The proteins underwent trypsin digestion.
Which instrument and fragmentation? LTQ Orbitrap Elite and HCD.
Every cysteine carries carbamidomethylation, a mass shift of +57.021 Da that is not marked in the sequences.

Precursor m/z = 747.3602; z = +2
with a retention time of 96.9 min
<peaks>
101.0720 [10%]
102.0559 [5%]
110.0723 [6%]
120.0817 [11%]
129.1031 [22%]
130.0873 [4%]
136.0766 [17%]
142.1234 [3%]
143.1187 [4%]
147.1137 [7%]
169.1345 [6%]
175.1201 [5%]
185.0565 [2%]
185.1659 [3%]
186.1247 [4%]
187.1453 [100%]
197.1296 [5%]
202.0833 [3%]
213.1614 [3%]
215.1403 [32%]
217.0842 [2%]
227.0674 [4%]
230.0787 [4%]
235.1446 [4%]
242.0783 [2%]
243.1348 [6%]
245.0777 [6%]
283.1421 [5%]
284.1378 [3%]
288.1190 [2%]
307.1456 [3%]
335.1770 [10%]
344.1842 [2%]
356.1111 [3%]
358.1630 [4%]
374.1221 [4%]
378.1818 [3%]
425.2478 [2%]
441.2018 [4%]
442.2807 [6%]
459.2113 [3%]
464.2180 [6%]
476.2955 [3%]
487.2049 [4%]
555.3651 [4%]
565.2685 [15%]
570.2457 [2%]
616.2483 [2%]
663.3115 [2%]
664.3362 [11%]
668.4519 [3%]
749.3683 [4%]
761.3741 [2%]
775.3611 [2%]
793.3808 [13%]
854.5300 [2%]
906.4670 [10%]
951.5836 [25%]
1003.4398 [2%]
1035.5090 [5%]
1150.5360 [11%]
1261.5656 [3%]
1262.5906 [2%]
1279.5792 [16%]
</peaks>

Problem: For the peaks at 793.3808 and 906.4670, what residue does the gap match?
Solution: The spacing comes out at 113.0862. That corresponds to leucine or isoleucine (L/I), residue mass 113.0841.

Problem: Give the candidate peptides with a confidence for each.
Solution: TLEDELEVTEGMK
Chance of being right: 99%

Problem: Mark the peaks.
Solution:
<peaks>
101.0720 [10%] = ?
102.0559 [5%] = E immonium
110.0723 [6%] = ?
120.0817 [11%] = ?
129.1031 [22%] = y1-H2O
130.0873 [4%] = y1-NH3
136.0766 [17%] = ?
142.1234 [3%] = ?
143.1187 [4%] = ?
147.1137 [7%] = y1
169.1345 [6%] = ?
175.1201 [5%] = ?
185.0565 [2%] = ?
185.1659 [3%] = ?
186.1247 [4%] = ?
187.1453 [100%] = a2
197.1296 [5%] = b2-H2O
202.0833 [3%] = ?
213.1614 [3%] = ?
215.1403 [32%] = b2
217.0842 [2%] = int ED-CO
227.0674 [4%] = int ED-H2O
230.0787 [4%] = ?
235.1446 [4%] = ?
242.0783 [2%] = ?
243.1348 [6%] = int LE
245.0777 [6%] = int ED
283.1421 [5%] = ?
284.1378 [3%] = ?
288.1190 [2%] = int TEG
307.1456 [3%] = ?
335.1770 [10%] = y3
344.1842 [2%] = b3
356.1111 [3%] = int EDE-H2O
358.1630 [4%] = int LED
374.1221 [4%] = int EDE
378.1818 [3%] = ?
425.2478 [2%] = ?
441.2018 [4%] = b4-H2O
442.2807 [6%] = ?
459.2113 [3%] = b4
464.2180 [6%] = y4
476.2955 [3%] = ?
487.2049 [4%] = int LEDE
555.3651 [4%] = ?
565.2685 [15%] = y5
570.2457 [2%] = b5-H2O
616.2483 [2%] = ?
663.3115 [2%] = ?
664.3362 [11%] = y6
668.4519 [3%] = ?
749.3683 [4%] = ?
761.3741 [2%] = ?
775.3611 [2%] = ?
793.3808 [13%] = y7
854.5300 [2%] = ?
906.4670 [10%] = y8
951.5836 [25%] = ?
1003.4398 [2%] = ?
1035.5090 [5%] = y9
1150.5360 [11%] = y10
1261.5656 [3%] = y11-H2O
1262.5906 [2%] = ?
1279.5792 [16%] = y11
</peaks>

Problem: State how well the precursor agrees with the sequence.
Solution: Calculated m/z: 747.3556; error: +6.1 ppm.

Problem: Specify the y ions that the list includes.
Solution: y1, y3, y4, y5, y6, y7, y8, y9, y10 and y11.